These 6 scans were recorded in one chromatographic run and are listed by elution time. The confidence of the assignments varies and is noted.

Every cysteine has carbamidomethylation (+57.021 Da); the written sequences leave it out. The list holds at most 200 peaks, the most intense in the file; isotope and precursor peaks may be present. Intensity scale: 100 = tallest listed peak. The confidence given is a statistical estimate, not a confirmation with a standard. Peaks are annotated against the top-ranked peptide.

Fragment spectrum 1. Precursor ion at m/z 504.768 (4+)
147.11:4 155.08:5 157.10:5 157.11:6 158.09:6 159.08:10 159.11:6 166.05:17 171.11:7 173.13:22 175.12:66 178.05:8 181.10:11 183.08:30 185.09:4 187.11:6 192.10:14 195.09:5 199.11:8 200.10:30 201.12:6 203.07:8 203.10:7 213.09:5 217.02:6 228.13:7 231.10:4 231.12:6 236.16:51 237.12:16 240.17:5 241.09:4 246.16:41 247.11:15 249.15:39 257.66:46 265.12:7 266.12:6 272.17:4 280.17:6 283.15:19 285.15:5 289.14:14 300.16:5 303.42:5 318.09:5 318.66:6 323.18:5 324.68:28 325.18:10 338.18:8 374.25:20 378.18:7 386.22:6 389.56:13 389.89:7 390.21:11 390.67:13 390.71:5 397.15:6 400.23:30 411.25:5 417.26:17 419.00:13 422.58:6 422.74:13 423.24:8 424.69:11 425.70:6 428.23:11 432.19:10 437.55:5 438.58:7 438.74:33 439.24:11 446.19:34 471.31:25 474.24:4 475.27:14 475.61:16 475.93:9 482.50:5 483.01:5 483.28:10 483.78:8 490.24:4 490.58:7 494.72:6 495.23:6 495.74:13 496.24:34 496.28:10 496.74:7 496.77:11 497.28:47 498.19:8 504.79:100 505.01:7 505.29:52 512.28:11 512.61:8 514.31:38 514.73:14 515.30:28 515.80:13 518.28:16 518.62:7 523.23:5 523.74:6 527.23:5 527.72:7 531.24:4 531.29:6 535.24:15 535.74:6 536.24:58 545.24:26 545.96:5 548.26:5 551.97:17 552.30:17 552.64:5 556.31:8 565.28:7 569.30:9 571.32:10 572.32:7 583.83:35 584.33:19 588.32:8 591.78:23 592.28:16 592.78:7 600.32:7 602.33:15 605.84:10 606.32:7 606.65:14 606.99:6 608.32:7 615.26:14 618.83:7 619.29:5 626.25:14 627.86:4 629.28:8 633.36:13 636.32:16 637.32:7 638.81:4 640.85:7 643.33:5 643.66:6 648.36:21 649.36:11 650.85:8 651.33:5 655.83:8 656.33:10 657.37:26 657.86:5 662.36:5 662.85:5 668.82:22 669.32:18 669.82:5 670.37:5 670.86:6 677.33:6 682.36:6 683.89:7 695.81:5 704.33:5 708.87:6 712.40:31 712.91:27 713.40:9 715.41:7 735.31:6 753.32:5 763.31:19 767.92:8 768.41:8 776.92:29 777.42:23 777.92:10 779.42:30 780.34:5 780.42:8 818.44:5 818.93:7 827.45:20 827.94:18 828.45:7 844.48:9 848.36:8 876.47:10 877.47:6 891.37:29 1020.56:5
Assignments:
y1-H2O	157.11
y1-NH3	158.09
y1	175.12
b2-NH3	183.08
b2	200.10
int HGK	323.18
y5++	324.68
y5++ iso1	325.18
y10+++	389.56
y10+++ iso1	389.89
y11+++	422.58
y7++	422.74
y7++ iso1	423.24
int PGYR	474.24
y13+++	475.27
y13+++ iso1	475.61
y9++	515.30
y9++ iso1	515.80
y14+++	518.28
y14+++ iso1	518.62
y15+++	551.97
y15+++ iso1	552.30
y15+++ iso2	552.64
y10++	583.83
y10++ iso1	584.33
y16+++	606.32
y16+++ iso1	606.65
y16+++ iso2	606.99
y11++	633.36
y5	648.36
y5 iso1	649.36
int PVPGYR	670.37
y12++	683.89
y13++	712.40
y13++ iso1	712.91
y14-H2O++	767.92
y14-NH3++	768.41
y14++	776.92
y14++ iso1	777.42
y14++ iso2	777.92
y15-H2O++	818.44
y15-NH3++	818.93
y15++	827.45
y15++ iso1	827.94
y15++ iso2	828.45
y7	844.48
Best candidate: AQYTEGTVHGKPVPGYRR
Confidence: near certain, 99%
Modifications: none
Likely co-fragmented peptide: TVHRPAHLANLER, charge 3, m/z 505.28; its peaks: b2 201.12, b3 338.18, y4 531.29, y5 602.33, y6 715.41, y9 1020.56

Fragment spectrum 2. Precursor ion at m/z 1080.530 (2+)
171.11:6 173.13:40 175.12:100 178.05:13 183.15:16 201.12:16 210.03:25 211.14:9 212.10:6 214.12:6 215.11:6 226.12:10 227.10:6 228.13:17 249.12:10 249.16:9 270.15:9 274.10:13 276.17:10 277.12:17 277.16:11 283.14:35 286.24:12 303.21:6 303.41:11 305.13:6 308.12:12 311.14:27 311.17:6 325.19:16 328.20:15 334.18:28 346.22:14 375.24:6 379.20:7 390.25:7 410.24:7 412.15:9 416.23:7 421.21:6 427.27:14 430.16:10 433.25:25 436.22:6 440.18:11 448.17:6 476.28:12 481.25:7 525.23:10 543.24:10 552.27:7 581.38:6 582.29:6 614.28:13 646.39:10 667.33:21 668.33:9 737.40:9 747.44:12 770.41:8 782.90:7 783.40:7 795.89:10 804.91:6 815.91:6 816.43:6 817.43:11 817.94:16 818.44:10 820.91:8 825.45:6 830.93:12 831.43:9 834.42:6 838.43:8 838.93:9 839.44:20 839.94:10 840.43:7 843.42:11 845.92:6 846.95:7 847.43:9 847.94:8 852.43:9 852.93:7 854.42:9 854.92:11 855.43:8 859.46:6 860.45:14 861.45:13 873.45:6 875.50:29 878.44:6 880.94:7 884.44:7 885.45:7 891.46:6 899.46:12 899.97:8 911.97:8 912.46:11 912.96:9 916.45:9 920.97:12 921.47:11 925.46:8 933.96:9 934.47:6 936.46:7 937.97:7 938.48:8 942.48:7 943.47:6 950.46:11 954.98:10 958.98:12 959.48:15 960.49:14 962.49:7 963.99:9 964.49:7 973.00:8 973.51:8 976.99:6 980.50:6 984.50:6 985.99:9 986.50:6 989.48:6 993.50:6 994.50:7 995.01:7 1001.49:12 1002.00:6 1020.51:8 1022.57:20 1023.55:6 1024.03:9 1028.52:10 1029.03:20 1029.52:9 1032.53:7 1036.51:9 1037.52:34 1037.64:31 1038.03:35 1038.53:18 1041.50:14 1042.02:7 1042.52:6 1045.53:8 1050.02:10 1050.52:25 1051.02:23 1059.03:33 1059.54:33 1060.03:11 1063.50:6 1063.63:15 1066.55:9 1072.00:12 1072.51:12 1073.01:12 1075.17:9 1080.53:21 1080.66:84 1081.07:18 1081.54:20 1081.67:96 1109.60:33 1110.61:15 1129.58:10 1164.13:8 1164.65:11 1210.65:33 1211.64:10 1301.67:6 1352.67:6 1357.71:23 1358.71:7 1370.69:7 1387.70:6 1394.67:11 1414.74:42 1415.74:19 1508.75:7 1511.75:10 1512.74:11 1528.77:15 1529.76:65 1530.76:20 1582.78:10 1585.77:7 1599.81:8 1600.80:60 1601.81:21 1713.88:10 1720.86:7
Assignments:
y1	175.12
b3	274.10
y2	276.17
y3	375.24
b5-H2O	430.16
b5	448.17
y4	476.28
b6-H2O	543.24
b7-H2O	614.28
y6	646.39
y7	747.44
y9	875.50
y18-H2O++	891.46
y20++	1001.49
y20++ iso1	1002.00
y10	1022.57
prec++	1080.53
y11	1109.60
y11 iso1	1110.61
y12	1210.65
y12 iso1	1211.64
y13	1357.71
y13 iso1	1358.71
y14	1414.74
y14 iso1	1415.74
y15-NH3	1511.75
y15-NH3 iso1	1512.74
y15	1528.77
y16-NH3	1582.78
y16	1599.81
Best candidate: TGDSSLANGFTSFGATGLTVTR
Confidence: very likely, 90%
Modifications: none

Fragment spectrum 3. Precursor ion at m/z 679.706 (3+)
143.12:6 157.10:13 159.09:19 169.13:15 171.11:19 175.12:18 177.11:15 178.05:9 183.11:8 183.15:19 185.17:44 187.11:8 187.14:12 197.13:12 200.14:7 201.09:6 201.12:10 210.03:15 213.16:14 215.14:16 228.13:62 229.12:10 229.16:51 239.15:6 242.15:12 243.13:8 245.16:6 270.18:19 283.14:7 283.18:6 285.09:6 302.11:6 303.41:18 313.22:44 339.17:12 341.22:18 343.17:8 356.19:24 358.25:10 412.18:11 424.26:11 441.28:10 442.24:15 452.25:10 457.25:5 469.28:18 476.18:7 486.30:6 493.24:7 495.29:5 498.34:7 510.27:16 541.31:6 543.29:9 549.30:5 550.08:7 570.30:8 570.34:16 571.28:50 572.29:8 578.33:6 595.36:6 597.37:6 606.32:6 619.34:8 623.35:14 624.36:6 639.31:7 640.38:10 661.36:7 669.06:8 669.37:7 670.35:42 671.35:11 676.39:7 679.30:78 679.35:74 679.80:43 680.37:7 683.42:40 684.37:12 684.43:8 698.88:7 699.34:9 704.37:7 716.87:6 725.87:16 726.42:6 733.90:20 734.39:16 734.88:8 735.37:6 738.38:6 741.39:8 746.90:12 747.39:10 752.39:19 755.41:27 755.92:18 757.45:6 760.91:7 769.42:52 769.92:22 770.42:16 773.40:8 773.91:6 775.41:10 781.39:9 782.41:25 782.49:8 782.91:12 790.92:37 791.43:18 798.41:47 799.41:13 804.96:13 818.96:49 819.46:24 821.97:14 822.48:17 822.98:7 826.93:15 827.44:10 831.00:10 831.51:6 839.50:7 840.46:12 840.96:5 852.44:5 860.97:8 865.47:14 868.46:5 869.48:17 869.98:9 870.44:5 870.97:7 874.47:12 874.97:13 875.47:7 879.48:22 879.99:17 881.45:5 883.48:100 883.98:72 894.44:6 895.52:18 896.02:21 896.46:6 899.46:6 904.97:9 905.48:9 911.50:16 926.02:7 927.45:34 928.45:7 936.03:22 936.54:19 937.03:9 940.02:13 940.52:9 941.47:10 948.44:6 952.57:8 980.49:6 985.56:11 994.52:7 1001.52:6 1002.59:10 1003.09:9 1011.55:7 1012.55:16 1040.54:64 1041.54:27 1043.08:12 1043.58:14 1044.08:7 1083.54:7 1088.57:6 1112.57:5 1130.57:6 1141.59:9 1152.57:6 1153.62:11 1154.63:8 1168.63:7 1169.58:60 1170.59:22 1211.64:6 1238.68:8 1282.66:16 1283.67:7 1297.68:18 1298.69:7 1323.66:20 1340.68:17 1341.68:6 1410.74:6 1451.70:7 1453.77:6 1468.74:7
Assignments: no ion series assigned
Best candidate: no peptide assigned

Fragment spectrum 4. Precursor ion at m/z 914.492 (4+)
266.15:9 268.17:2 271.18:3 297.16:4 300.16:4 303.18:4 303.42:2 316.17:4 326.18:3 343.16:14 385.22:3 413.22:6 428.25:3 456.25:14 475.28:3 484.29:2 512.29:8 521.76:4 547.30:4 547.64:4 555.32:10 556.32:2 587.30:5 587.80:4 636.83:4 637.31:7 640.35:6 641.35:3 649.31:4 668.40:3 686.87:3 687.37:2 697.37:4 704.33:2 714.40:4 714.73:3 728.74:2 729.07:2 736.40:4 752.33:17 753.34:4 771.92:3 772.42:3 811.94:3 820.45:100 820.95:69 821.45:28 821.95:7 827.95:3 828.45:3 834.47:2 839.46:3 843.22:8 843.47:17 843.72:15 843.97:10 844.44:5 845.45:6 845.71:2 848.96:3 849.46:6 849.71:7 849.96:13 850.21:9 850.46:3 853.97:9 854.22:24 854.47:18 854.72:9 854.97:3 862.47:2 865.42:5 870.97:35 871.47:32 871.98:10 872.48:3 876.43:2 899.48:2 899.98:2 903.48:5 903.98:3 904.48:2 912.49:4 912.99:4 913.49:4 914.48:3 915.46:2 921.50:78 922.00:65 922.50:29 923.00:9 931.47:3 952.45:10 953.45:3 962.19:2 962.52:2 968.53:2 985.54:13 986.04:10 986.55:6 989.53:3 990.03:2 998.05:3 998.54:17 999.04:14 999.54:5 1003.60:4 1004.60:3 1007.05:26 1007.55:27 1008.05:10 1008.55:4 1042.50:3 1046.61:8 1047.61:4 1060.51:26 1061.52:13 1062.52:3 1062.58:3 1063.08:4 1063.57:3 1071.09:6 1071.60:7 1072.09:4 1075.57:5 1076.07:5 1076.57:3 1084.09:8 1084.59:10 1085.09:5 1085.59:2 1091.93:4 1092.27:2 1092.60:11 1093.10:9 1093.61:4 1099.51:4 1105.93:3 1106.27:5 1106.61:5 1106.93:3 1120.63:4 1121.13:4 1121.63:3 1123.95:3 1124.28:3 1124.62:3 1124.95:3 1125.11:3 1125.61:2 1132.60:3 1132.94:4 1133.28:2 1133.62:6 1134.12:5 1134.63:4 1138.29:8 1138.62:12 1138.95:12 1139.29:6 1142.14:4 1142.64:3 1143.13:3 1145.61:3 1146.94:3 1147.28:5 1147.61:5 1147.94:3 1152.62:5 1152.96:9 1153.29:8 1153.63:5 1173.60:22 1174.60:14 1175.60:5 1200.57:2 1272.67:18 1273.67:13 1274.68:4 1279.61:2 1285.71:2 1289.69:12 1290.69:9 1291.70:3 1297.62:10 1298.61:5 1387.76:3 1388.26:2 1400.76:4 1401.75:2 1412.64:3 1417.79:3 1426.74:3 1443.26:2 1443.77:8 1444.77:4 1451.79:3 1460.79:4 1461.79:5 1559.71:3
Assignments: no ion series assigned
Best candidate: none found

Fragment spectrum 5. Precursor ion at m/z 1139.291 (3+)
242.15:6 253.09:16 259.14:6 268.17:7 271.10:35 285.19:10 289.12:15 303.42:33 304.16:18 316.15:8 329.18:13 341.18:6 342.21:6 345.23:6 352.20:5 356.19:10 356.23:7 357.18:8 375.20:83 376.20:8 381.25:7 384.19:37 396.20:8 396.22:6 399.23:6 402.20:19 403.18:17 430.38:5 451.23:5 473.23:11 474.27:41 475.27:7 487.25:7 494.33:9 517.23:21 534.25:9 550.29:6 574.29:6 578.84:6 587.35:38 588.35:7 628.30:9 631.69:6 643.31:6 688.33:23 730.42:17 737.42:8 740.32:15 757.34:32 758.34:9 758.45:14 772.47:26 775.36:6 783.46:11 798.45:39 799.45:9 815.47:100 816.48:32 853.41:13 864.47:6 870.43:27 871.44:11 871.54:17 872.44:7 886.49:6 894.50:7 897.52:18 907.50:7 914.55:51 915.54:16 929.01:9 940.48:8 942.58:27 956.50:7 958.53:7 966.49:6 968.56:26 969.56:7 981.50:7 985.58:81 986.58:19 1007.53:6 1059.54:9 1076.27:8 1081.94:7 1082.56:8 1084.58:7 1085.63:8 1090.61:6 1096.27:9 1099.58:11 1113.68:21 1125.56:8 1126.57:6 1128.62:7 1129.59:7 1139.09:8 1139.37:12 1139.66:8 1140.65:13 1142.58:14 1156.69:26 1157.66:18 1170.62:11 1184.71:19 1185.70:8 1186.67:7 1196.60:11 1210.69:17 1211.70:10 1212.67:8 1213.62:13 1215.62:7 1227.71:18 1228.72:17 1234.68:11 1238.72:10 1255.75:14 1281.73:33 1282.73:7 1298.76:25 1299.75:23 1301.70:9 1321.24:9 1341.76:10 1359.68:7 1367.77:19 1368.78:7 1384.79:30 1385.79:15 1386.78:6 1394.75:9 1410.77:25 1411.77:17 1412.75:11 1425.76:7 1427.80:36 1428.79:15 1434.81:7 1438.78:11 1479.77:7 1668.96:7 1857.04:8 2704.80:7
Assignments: no ion series assigned
Best candidate: unknown

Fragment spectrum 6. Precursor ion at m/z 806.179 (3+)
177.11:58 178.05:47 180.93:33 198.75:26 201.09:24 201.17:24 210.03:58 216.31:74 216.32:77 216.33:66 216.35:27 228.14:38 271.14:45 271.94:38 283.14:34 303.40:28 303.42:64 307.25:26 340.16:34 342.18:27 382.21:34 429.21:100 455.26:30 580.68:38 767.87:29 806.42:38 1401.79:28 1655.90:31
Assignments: no ion series assigned
Best candidate: not identified

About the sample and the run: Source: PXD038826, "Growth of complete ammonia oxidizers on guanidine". The sample under study is from Candidatus Nitrospira inopinata. Proteolysis was carried out with trypsin. The fragmentation method was HCD, and the measurements were made on Q Exactive HF.